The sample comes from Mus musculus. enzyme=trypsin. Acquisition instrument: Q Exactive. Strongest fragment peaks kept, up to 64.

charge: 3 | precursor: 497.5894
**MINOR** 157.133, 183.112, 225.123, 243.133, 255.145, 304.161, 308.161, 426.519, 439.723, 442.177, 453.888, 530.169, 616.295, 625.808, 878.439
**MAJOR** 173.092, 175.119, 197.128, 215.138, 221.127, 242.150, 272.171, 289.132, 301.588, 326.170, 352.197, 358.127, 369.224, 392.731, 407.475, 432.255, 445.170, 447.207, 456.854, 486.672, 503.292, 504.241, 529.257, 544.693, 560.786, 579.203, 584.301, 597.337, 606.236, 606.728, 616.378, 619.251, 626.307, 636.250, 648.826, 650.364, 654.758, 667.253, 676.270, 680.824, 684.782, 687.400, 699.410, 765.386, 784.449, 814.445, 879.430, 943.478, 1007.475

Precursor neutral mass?
The expression (m/z − 1.00728) × 3 evaluates to 1489.746 Da.

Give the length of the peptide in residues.
Number of residues: 12.

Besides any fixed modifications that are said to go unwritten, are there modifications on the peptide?
Yes, as follows: oxidation on M7.

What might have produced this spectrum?
1. IQELEDM(ox)LAKER: 0.99

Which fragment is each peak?
175.119 y1
503.292 y4
432.255 y3
814.445 y7-CH4SO
943.478 y8-CH4SO
680.824 y11-NH3^2
560.786 y9^2
1007.475 y8
699.410 y6-CH4SO
616.378 y5
242.150 b2
504.241 y8^2
225.123 b2-NH3
439.723 y7^2
878.439 y7
304.161 y2

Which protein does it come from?
Lamin-B1 (Lmnb1, P14733), residues 322 to 333.

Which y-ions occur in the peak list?
y1, y2, y3, y4, y5, y7, y8 and y9.

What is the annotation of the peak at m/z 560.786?
m/z: 560.786 | Ion: y9^2 | Description: the last 9 residues (LEDMLAKER), charge 2+